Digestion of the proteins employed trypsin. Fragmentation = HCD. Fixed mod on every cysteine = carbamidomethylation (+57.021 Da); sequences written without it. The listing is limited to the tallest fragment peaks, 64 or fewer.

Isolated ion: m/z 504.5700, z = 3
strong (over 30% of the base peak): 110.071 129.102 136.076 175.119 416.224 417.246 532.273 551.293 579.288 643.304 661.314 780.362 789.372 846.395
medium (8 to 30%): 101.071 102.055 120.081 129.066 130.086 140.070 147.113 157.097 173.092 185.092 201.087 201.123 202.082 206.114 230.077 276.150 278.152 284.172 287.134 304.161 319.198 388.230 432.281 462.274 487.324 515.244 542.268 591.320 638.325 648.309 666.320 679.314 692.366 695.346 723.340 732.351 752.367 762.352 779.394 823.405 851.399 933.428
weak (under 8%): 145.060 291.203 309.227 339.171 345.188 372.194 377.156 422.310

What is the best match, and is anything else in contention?
SRTAYSGGAEDLER (0.90)

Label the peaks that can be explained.
101.071 -> internal GA-CO | 102.055 -> E immonium | 129.066 -> internal GA | 136.076 -> Y immonium | 145.060 -> internal SG | 173.092 -> internal TA | 175.119 -> y1 | 201.087 -> internal AE | 202.082 -> internal SGG | 287.134 -> y2-NH3 | 304.161 -> y2 | 345.188 -> b3 | 388.230 -> a4 | 416.224 -> b4 | 417.246 -> y3 | 515.244 -> y4-NH3 | 532.273 -> y4 | 551.293 -> a5 | 579.288 -> b5 | 638.325 -> a6 | 643.304 -> y5-H2O | 648.309 -> b6-H2O | 661.314 -> y5 | 666.320 -> b6 | 695.346 -> a7 | 723.340 -> b7 | 732.351 -> y6 | 752.367 -> a8 | 762.352 -> b8-H2O | 780.362 -> b8 | 789.372 -> y7 | 823.405 -> a9 | 846.395 -> y8 | 851.399 -> b9 | 933.428 -> y9

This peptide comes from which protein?
RNA-binding motif protein, X-linked 2 (RBMX2, Q9Y388), residues 227 to 240.

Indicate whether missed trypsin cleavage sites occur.
The sequence shows 1: after R2.

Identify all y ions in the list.
y1, y2, y3, y4, y5, y6, y7, y8 and y9.